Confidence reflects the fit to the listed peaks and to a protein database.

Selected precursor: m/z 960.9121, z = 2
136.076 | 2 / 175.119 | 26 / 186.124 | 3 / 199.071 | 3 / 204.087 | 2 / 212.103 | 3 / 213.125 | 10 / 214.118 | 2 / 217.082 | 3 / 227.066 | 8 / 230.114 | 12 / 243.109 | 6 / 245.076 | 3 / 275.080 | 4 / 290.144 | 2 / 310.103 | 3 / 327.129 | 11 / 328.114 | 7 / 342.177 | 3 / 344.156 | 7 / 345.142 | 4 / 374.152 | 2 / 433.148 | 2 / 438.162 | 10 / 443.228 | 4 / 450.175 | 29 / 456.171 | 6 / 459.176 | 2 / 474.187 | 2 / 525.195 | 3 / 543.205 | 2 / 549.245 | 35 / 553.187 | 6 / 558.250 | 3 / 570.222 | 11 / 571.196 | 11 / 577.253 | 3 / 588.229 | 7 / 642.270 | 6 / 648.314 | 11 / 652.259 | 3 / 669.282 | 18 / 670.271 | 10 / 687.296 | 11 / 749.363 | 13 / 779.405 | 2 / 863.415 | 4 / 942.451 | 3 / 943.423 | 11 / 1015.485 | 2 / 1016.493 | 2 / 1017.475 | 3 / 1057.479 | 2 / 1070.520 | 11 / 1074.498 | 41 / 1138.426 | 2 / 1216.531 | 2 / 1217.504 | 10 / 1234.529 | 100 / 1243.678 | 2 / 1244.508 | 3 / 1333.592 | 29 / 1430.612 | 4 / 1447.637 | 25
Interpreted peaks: 175.119 -> y1; 290.144 -> y2; 450.175 -> y3; 549.245 -> y4; 648.314 -> y5; 749.363 -> y6; 863.415 -> y7; 1074.498 -> y9; 1234.529 -> y10; 1333.592 -> y11; 1447.637 -> y12; 245.076 -> b2; 474.187 -> b4; 588.229 -> b5; 687.296 -> b6; 433.148 -> y3-17; 942.451 -> y8-18; 943.423 -> y8-17; 1057.479 -> y9-17; 1216.531 -> y10-18; 1217.504 -> y10-17; 1430.612 -> y12-17; 227.066 -> b2-18; 328.114 -> b3-18; 456.171 -> b4-18; 570.222 -> b5-18; 571.196 -> b5-17; 669.282 -> b6-18; 670.271 -> b6-17; 217.082 -> a2; 186.124 -> int. NV-28; 212.103 -> int. NP; 214.118 -> int. NV; 230.114 -> int. TQ; 243.109 -> int. QN; 275.080 -> int. C(+57.02)N; 327.129 -> int. DTQ-18; 342.177 -> int. QNV; 344.156 -> int. TQN; 345.142 -> int. DTQ; 374.152 -> int. NVC(+57.02); 443.228 -> int. TQNV
Match: EDTQNVC(+57.02)NPNTVVC(+57.02)DR (confidence 0.99)
PTMs: carbamidomethylation on C7 and carbamidomethylation on C14
Elemental formula: C74H121N25O31S2
Calculated mass: 1919.8102 Da
Precursor mass error: -0.3 ppm
Share of listed intensity explained: 86%
Bond coverage: 12 of 15
Taxon: Dreissena polymorpha
Order not shown by the fragments: E1-D2, T3-Q4, N8-P9

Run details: Organism(s): Dreissena polymorpha. The digestion used trypsin. MS/MS acquired on Q Exactive.